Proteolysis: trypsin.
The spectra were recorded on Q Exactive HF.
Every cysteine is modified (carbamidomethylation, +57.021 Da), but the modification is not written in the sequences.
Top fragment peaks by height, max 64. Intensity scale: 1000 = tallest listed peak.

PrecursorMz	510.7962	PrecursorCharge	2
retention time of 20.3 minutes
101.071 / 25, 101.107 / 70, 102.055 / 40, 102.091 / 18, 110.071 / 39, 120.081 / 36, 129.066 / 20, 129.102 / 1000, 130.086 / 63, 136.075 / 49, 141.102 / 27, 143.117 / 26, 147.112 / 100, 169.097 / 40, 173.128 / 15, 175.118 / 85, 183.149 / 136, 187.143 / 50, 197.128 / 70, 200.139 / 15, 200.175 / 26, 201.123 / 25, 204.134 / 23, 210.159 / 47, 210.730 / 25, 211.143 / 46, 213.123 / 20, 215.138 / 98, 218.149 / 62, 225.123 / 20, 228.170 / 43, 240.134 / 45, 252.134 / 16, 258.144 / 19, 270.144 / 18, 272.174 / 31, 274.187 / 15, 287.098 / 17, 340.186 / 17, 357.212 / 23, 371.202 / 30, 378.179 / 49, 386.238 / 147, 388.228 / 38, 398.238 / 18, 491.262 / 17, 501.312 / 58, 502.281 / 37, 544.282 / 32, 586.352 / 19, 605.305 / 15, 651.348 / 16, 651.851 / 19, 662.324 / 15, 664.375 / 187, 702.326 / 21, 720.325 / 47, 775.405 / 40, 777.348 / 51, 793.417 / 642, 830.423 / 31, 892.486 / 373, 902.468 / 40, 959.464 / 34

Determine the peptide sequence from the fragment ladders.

The precursor sits at m/z 510.7962 with charge 2+, so the neutral mass is 1019.578 Da.

The y ions, taken from the C-terminus, build up from water plus a proton (19.018):
y1 175.118: +156.100 = R
y2 274.187: +99.069 = V
y3 388.228: +114.041 = N
y4 501.312: +113.084 = L/I
y5 664.375: +163.063 = Y
y6 793.417: +129.042 = E
y7 892.486: +99.069 = V
From the final y ion to the full peptide (MH+): 128.10 = K

From a start of one proton (1.007), the b ions read from the N-terminal end:
b2 228.170: +227.163 = a gap, perhaps K + V
b3 357.212: +129.042 = E

The spectrum is assigned to KVEYINVR, calculated mass 1019.576 Da. The mass differences alone cannot distinguish L from I.

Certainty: very high, 99%
Assignments: 101.107 -> a1 | 102.055 -> imm(E) | 136.075 -> imm(Y) | 175.118 -> y1 | 200.175 -> a2 | 210.159 -> b2-H2O | 211.143 -> b2-NH3 | 228.170 -> b2 | 274.187 -> y2 | 340.186 -> b3-NH3 | 357.212 -> b3 | 371.202 -> y3-NH3 | 388.228 -> y3 | 501.312 -> y4 | 502.281 -> prec-NH3 2+ | 664.375 -> y5 | 775.405 -> y6-H2O | 793.417 -> y6 | 892.486 -> y7
Probably mixed in: KVTIKEDESLPAAK, charge 3, m/z 510.29; its peaks: 147.112 -> y1 | 218.149 -> y2 | 386.238 -> y4 | 586.352 -> y6 | 830.423 -> y8 | 959.464 -> y9